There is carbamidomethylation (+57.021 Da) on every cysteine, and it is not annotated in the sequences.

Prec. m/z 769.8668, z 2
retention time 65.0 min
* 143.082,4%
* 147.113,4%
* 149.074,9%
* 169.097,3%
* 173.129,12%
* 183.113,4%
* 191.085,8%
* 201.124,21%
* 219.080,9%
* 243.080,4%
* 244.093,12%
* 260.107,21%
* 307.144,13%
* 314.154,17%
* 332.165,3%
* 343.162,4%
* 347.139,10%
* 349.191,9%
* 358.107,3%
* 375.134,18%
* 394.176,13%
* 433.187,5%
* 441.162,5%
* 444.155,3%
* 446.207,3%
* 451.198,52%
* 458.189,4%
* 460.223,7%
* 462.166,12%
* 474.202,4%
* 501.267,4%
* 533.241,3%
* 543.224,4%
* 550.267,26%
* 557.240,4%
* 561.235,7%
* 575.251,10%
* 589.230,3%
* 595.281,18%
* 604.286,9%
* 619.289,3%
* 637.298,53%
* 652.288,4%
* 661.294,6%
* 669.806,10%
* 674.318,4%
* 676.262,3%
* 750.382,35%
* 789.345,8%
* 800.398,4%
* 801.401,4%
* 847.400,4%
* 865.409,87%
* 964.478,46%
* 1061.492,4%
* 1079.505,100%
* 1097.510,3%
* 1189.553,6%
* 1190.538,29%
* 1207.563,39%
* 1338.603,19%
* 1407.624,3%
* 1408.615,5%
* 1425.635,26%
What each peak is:
y1	147.11
a2	173.13
b2-18	183.11
internal-SM-28	191.09
b2	201.12
internal-SM	219.08
internal-QD	244.09
internal-MQ	260.11
y2	307.14
b3-18	314.15
b3	332.17
internal-QDV	343.16
internal-SMQ	347.14
internal-MQD	375.13
y3	394.18
y4-18	433.19
y4	451.20
internal-QDVD	458.19
b4	460.22
internal-SMQD	462.17
internal-MQDV	474.20
y5-17	533.24
y5	550.27
b5-18	557.24
b5	575.25
y11-18^2	595.28
y11^2	604.29
y6-18	619.29
y6	637.30
y12-17^2	661.29
y12^2	669.81
b6	674.32
y7	750.38
b7	789.35
y8-18	847.40
y8	865.41
y9	964.48
y10-18	1061.49
y10	1079.51
y11-18	1189.55
y11-17	1190.54
y11	1207.56
y12	1338.60
y13-18	1407.62
y13-17	1408.62
y13	1425.64
Ranked matches:
#1 ISMQDVDLSVGSCK 0.99
Formula: C62H107N17O24S2
Calculated mass: 1537.7116 Da
Error: +4.8 ppm
Matched intensity: 91%
Bond coverage: 13 of 13
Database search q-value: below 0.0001
Neutral mass: 1537.719 Da
Stretches of unproven order: none

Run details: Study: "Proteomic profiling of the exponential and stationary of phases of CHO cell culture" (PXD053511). Organism(s): Cricetulus griseus. Sample conditions: strain: CHO-K1GS (non-antibody producing); material: cell pellet; medium: CD FortiCHO with 4 mM L-glutamine; treatment: cycloheximide before harvest; dose: 100 µg/ml for 5 min; time: 96 h (exponential phase). Digestion of the proteins employed trypsin. The mass spectrometer used was Orbitrap Eclipse, with HCD as the fragmentation method.